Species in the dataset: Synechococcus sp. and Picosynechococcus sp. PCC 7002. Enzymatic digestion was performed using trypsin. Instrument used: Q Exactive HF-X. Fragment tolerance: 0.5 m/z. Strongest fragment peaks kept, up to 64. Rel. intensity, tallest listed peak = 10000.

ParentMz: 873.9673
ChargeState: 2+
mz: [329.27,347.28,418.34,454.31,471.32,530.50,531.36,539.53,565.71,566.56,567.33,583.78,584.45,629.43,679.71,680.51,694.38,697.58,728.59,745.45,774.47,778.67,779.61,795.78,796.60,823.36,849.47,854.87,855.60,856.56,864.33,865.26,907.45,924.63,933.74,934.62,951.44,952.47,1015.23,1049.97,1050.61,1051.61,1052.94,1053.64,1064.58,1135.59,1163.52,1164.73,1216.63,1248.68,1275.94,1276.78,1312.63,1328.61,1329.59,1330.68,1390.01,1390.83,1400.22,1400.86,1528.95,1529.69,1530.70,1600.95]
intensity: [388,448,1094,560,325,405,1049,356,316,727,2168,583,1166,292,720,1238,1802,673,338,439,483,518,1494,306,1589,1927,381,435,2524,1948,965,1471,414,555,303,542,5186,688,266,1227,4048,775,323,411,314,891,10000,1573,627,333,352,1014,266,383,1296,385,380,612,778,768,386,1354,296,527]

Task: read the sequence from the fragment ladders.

The neutral mass is 1745.920 Da for the 2+ precursor at m/z 873.9673.

y ions: C-terminus first, starting mass water plus a proton (19.018):
y? 347.28: +328.26 = unidentified residues
y? 418.34: +71.06 = A
y? 531.36: +113.02 = L/I
y? 694.38: +163.02 = Y
y? 823.36: +128.98 = E
y? 951.44: +128.08 = K/Q
y? 1050.61: +99.17 = V
y? 1163.52: +112.91 = L/I
y? 1276.78: +113.26 = L/I
y? 1390.83: +114.05 = N
What is left from the last y ion to MH+: 356.10 = unidentified residues

Start at 1.007 (a proton) and follow the b series from the N-terminus:
b? 471.32: +470.31 = unidentified residues
b? 584.45: +113.13 = L/I
b? 697.58: +113.13 = L/I
b? 796.60: +99.02 = V
b? 924.63: +128.03 = K/Q
b? 1053.64: +129.01 = E
b? 1216.63: +162.99 = Y
b? 1329.59: +112.96 = L/I
b? 1400.86: +71.27 = A
b? 1529.69: +128.83 = E
b? 1600.95: +71.26 = A
Spacing between the final b ion and MH+ minus water: 127.97 = K/Q

These steps get as far as [356.10]NLLV(K/Q)EYLAEA(K/Q), leaving the gaps open. L stands for leucine or isoleucine, which have the same mass.

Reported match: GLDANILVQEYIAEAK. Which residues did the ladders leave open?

356.10 = GLDA (calculated 356.170)
Calculated mass 1745.920 Da; observed 1745.920 Da.

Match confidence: 99%
Fragment annotation: {"y3": 347.28, "y4": 418.34, "y5": 531.36, "y6": 694.38, "y7": 823.36, "y8": 951.44, "y9": 1050.61, "y10": 1163.52, "y11": 1276.78, "y12": 1390.83, "b5": 471.32, "b6": 584.45, "b7": 697.58, "b8": 796.60, "b9": 924.63, "b10": 1053.64, "b11": 1216.63, "b12": 1329.59, "b13": 1400.86, "b14": 1529.69, "b15": 1600.95, "y8-NH3": 934.62, "b5-NH3": 454.31, "b6-NH3": 567.33, "b7-NH3": 680.51, "b8-H2O": 778.67, "b8-NH3": 779.61, "b9-NH3": 907.45, "b12-NH3": 1312.63, "precursor-H2O++": 865.26, "y8 13C": 952.47, "y9 13C": 1051.61, "b12 13C": 1330.68, "b14 13C": 1530.70}